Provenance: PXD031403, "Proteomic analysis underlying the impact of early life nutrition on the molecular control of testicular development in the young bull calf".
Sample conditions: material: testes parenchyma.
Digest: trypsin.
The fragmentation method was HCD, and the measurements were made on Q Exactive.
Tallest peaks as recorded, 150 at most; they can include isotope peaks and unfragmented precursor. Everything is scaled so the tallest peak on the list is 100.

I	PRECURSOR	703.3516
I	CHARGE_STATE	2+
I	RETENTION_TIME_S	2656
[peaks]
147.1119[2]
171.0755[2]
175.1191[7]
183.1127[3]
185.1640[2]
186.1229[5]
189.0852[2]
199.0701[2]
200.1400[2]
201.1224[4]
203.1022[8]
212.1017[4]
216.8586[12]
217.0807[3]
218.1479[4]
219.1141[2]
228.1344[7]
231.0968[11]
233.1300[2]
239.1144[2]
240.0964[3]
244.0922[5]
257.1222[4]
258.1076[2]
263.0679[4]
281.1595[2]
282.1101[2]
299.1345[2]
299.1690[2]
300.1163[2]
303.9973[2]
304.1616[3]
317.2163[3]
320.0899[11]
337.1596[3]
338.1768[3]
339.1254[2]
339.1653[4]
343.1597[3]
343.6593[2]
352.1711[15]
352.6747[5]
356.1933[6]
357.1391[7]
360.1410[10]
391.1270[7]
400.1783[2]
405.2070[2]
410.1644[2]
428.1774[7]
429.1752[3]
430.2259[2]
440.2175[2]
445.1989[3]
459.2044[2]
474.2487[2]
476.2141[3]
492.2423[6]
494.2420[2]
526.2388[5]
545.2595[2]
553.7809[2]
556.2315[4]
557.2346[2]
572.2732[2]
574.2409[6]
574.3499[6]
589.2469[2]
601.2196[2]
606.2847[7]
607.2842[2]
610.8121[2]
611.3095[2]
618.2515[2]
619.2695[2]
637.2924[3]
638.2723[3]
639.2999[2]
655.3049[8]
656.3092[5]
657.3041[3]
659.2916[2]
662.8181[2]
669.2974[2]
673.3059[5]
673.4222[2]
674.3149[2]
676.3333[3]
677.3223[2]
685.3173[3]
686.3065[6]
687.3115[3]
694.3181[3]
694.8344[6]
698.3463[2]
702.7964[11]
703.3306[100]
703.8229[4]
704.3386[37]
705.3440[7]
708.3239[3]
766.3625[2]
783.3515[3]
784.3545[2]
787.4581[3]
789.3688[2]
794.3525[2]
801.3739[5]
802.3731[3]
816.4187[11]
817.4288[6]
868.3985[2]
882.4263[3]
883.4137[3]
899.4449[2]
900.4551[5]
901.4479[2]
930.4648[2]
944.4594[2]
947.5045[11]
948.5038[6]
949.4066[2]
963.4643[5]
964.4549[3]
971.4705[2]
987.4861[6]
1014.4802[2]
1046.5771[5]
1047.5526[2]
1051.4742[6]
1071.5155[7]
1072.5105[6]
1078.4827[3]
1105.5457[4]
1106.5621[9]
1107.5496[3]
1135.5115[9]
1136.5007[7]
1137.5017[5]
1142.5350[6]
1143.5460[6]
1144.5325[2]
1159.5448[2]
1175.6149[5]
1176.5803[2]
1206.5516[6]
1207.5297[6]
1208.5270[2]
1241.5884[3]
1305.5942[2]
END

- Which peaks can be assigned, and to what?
  147.11: y1 | 218.15: y2 | 317.22: y3 | 574.35: y6 | 673.42: y7 | 787.46: y8 | 947.50: y9 | 474.25: y9(2+) | 1046.58: y10 | 1175.61: y11 | 231.10: b2 | 360.14: b3 | 459.20: b4 | 200.14: y2-H2O | 201.12: y2-NH3 | 930.46: y9-NH3 | 601.22: b5-H2O | 1241.59: b12-H2O | 203.10: a2 | 694.83: parent-NH3(2+) | 948.50: y9+i

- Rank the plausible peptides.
  TEEVC[+57.0215]NVSAVVAK [99%]

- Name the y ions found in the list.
  y1, y2, y3, y6, y7, y8, y9, y10 and y11.

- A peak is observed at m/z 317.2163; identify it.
  At m/z 317.2163: y3, corresponding to the last 3 residues (VAK), charge 1+.

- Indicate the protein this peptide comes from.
  DENN domain containing 4C (DENND4C, F1N032), residues 995 to 1007.

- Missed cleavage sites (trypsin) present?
  Missed sites: 0.